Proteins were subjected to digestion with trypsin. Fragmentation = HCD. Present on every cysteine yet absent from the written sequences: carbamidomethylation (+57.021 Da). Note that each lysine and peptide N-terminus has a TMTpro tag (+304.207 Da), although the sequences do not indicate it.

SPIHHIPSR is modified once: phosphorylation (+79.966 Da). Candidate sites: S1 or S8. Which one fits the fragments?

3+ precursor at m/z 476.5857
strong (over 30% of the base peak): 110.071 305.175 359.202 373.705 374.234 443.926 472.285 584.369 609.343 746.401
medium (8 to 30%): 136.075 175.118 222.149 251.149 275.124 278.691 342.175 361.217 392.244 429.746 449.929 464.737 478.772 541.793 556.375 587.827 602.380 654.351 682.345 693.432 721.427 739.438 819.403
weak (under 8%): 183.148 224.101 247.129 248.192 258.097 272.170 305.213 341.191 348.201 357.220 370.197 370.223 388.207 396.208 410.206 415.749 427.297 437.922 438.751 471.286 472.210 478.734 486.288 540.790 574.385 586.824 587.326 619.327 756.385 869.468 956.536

S1 is the modified position, so the peptide reads S[+79.9663]PIHHIPSR. With the modification on S1 there is a fit to y3 at 359.202, y4 at 472.285 and y5 at 609.343; with it on S8 there is not.

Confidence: 0.99
Marked peaks: Imm-H = 110.071, y1 = 175.118, internal HH-CO = 247.129, internal IH = 251.149, internal HH = 275.124, y5++ = 305.175, intact tag = 305.213, y3-H2O = 341.191, y3-NH3 = 342.175, internal PIH = 348.201, y3 = 359.202, b4-H3PO4++ = 361.217, y6++ = 373.705, internal IHH = 388.207, b4++ = 410.206, b5-H3PO4++ = 429.746, prec-H3PO4+++ = 443.926, b2-H3PO4 = 471.286, b1 = 472.210, y4 = 472.285, b5++ = 478.734, y8++ = 478.772, b6-H3PO4++ = 486.288, b3-H3PO4 = 584.369, y5 = 609.343, a3 = 654.351, b3 = 682.345, b4-H3PO4 = 721.427, y6 = 746.401, b4 = 819.403, y8 = 956.536